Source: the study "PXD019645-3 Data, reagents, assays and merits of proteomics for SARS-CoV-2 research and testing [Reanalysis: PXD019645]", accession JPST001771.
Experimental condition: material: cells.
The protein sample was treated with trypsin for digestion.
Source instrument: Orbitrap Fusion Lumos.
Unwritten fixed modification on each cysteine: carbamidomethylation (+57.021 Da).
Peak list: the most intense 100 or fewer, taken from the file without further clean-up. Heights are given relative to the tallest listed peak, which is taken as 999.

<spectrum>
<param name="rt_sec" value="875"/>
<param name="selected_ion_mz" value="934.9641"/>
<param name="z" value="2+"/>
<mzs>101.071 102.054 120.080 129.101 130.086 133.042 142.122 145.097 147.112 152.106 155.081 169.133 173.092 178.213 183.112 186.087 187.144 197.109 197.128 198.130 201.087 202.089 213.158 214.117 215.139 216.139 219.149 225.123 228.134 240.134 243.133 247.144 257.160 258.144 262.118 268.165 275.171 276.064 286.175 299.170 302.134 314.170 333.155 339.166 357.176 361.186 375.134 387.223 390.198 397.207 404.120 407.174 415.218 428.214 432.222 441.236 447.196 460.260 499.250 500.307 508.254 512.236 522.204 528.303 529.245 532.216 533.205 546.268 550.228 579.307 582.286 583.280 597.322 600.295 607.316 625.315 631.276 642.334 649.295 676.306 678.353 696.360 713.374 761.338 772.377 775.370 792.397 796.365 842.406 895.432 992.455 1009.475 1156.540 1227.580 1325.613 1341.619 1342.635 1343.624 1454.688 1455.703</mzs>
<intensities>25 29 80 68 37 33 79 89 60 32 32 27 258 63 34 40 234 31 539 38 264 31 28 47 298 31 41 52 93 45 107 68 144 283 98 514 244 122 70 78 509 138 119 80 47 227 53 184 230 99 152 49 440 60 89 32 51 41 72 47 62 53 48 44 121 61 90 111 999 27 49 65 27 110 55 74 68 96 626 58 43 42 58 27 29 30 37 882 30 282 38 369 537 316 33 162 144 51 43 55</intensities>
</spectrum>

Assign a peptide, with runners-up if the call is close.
{"ITAELNAFNVFVCDQK": "almost certain, 99%"}

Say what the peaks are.
550.228: y4, 796.365: y6, 649.295: y5, 197.128: b2-H2O, 1156.540: y9, 268.165: b3-H2O, 302.134: internal TAE, 415.218: b4, 1009.475: y8, 1227.580: y10, 215.139: b2, 258.144: y2-NH3, 895.432: y7, 201.087: internal AE, 173.092: internal TA, 275.171: y2, 187.144: a2, 390.198: y3, 361.186: internal FNV, 387.223: a4, 1341.619: y11, 404.120: internal CDQ, 257.160: y2-H2O, 314.170: internal AEL, 276.064: internal CD, 333.155: internal NAF, 243.133: internal EL, 397.207: b4-H2O, 262.118: internal FN, 228.134: internal LN, 533.205: y4-NH3, 145.097: internal TA-CO, 432.222: internal AFNV, 120.080: imm. F, 339.166: internal ELN-H2O, 299.170: internal LNA, 625.315: b6-NH3, 286.175: b3, 129.101: y1-H2O, 247.144: internal VF, 508.254: internal FNVF, 532.216: y4-H2O, 147.112: y1, 428.214: internal AELN, 713.374: b7, 375.134: internal VCD, 225.123: internal EL-H2O, 447.196: internal NAFN, 407.174: internal FVC, 522.204: internal FVCD, 500.307: a5, 214.117: internal NV, 357.176: internal ELN, 528.303: b5, 696.360: b7-NH3, 219.149: internal VF-CO, 186.087: internal NA, 198.130: b2-H2O iso1, 992.455: y8-NH3, 130.086: y1-NH3, 133.042: imm. C(cam), 155.081: internal TA-H2O, 202.089: internal AE iso1, 102.054: imm. E, 101.071: imm. Q

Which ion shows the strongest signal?
m/z 550.228 is identified as y4, representing the last 4 residues (CDQK), charge 1+.